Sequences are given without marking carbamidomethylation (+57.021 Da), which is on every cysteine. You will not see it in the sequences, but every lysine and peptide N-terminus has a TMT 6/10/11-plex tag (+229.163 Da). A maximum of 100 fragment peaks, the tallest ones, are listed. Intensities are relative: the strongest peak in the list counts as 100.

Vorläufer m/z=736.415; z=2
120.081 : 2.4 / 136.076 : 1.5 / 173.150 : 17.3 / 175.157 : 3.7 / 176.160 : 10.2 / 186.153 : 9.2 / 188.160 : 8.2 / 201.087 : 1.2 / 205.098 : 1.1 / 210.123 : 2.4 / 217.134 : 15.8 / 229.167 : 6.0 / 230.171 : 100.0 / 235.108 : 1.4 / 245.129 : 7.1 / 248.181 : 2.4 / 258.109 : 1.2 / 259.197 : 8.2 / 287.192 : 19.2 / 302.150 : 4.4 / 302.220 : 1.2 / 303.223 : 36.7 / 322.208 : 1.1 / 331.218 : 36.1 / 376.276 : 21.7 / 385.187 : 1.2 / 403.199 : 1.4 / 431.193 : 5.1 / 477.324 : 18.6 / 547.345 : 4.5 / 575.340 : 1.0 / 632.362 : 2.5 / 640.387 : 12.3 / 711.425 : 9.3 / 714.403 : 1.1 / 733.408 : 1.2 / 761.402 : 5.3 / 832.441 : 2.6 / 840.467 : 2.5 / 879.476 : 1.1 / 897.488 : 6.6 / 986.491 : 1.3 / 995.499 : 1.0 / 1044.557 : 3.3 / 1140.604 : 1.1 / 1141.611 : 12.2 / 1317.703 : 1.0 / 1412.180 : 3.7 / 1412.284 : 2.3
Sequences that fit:
1. TPFGEAYTK, 0.99
Elemental formula: C63[13C]8H108N12[15N]2O19
Explained intensity: 76%
Bond coverage: 8 of 8
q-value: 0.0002
Observed mass: 1470.815 Da
Stretches of unproven order: none
Fragment matches: {"y1": 376.28, "y2": 477.32, "y3": 640.39, "y4": 711.43, "y5": 840.47, "y6": 897.49, "y7": 1044.56, "y8": 1141.61, "b1": 331.22, "b3": 575.34, "b4": 632.36, "b5": 761.40, "b6": 832.44, "b7": 995.50, "y6-H2O": 879.48, "a1": 303.22, "a3": 547.35, "a5": 733.41, "internal EA": 201.09, "internal FG": 205.10, "internal PF-CO": 217.13, "internal AY": 235.11, "internal PF": 245.13, "internal GEA": 258.11, "internal PFG": 302.15, "internal PFGE": 431.19, "imm. F": 120.08, "imm. Y": 136.08, "tag ion": 230.17}

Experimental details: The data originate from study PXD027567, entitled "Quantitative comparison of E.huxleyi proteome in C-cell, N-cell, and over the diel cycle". Organism(s): Emiliania huxleyi. Enzymatic digestion was performed using trypsin. Fragmentation by HCD; spectra measured on Q Exactive HF.